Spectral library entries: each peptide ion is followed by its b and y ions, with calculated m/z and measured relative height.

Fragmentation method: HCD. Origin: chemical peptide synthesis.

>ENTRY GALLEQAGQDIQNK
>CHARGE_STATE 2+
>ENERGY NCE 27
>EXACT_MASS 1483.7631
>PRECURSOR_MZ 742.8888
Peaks
242.150=999 "b3"
802.405=999 "y7"
873.442=833 "y8"
1130.544=749 "y10"
1001.501=583 "y9"
261.156=500 "y2"
389.214=416 "y3"
147.113=333 "y1"
355.234=333 "b4"
617.325=333 "y5"
683.372=333 "b7"
502.298=250 "y4"
983.479=250 "b10"
1243.628=250 "y11"
484.277=83 "b5"

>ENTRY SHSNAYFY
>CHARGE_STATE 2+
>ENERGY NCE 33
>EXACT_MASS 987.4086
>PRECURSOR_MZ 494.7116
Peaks
182.081=999 "y1"
497.210=819 "b5"
660.274=519 "b6"
329.150=280 "y2"
426.173=230 "b4"
312.130=120 "b3"
807.342=120 "b7"
225.098=90 "b2"

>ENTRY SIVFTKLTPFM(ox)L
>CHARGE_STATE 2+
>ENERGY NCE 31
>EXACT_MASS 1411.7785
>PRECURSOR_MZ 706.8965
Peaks
201.123=999 "b2"
523.258=679 "y4"
279.137=440 "y2"
300.192=380 "b3"
1113.601=280 "y9"
890.535=190 "b8"
966.533=190 "y8"
1212.670=170 "y10"
624.306=150 "y5"
789.487=100 "b7"
426.206=80 "y3"
865.485=80 "y7"
548.308=60 "b5"
447.260=50 "b4"
1134.656=50 "b10"
737.390=30 "y6"
132.102=20 "y1"
494.297=20 "b9++"
676.403=20 "b6"

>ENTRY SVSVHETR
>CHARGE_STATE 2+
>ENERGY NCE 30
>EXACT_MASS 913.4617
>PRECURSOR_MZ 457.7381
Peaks
728.369=999 "y6"
542.268=539 "y4"
271.638=380 "y4++"
364.688=380 "y6++"
187.108=300 "b2"
276.167=190 "y2"
405.209=140 "y3"
641.337=140 "y5"
274.140=130 "b3"
175.119=90 "y1"
414.222=90 "y7++"
321.172=80 "y5++"
510.267=20 "b5"
639.310=20 "b6"
827.437=10 "y7"

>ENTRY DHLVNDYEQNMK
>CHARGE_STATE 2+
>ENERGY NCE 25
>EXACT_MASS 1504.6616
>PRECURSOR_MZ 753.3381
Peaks
253.093=999 "b2"
366.177=899 "b3"
1041.431=799 "y8"
1140.499=699 "y9"
1253.583=699 "y10"
465.246=500 "b4"
695.825=300 "y11++"
694.315=200 "b6"
812.361=200 "y6"
927.388=200 "y7"
986.421=100 "b8"

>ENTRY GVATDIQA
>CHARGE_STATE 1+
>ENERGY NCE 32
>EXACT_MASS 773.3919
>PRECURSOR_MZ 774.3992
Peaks
444.209=999 "b5"
228.134=939 "b3"
218.114=819 "y2"
557.293=609 "b6"
157.097=549 "b2"
329.182=500 "b4"
331.198=340 "y3"
685.352=130 "b7"

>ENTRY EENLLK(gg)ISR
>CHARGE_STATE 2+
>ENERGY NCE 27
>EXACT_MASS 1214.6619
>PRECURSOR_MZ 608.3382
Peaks
730.457=999 "y5"
617.373=969 "y4"
375.235=619 "y3"
262.151=430 "y2"
957.584=350 "y7"
843.541=260 "y6"
373.135=240 "b3"
479.296=220 "y7++"
486.219=160 "b4"
259.092=150 "b2"
175.119=130 "y1"
422.274=80 "y6++"
841.441=80 "b6"
365.732=50 "y5++"
954.525=50 "b7"
543.817=40 "y8++"
1041.557=40 "b8"

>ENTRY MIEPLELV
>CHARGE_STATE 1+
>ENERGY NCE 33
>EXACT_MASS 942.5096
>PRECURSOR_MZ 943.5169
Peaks
570.350=999 "y5"
245.132=869 "b2"
374.174=539 "b3"
471.227=420 "b4"
584.311=410 "b5"
713.354=190 "b6"
118.086=180 "y1"
231.170=170 "y2"
360.213=150 "y3"